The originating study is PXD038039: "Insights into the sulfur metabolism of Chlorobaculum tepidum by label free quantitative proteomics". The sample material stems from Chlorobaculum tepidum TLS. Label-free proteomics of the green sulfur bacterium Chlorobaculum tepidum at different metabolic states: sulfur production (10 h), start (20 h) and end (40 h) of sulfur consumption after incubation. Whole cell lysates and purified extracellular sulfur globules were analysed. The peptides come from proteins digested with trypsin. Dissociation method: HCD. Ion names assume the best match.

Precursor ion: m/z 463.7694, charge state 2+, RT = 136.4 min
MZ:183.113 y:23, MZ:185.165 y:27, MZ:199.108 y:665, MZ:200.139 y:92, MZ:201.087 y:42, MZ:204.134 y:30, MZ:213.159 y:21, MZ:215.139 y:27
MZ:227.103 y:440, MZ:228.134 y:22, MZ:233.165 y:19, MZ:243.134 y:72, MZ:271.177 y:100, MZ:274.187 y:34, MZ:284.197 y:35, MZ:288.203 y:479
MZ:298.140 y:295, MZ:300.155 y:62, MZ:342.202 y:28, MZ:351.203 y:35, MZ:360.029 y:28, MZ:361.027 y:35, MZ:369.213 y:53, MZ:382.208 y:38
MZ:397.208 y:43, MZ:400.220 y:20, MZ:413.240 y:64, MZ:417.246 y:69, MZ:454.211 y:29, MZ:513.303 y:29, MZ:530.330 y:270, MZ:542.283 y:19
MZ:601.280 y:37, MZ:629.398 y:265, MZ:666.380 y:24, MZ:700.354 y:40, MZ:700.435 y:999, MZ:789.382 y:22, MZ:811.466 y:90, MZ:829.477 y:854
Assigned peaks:
* 288.203 = y_2
* 417.246 = y_3
* 530.330 = y_4
* 629.398 = y_5
* 700.435 = y_6
* 829.477 = y_7
* 227.103 = b_2
* 298.140 = b_3
* 397.208 = b_4
* 271.177 = y_2-17
* 400.220 = y_3-17
* 513.303 = y_4-17
* 811.466 = y_7-18
* 199.108 = a_2
* 369.213 = a_4
* 185.165 = int. VL-28
* 201.087 = int. EA
* 213.159 = int. VL
* 215.139 = int. LE-28
* 243.134 = int. LE
* 284.197 = int. AVL
* 300.155 = int. EAV
* 342.202 = int. VLE
* 413.240 = int. EAVL
Best hit: PEAVLEIR
Match confidence: very strong
Formula: C41H71N11O13 | Theoretical neutral mass: 925.5233 Da | Precursor mass error: +1.0 ppm | Matched intensity: 91% | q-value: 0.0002 | Taxon: Chlorobaculum tepidum | Observed mass: 925.524 Da | Cleavage: one end was not made by the enzyme | Order not fixed by the main ion series: I7-R8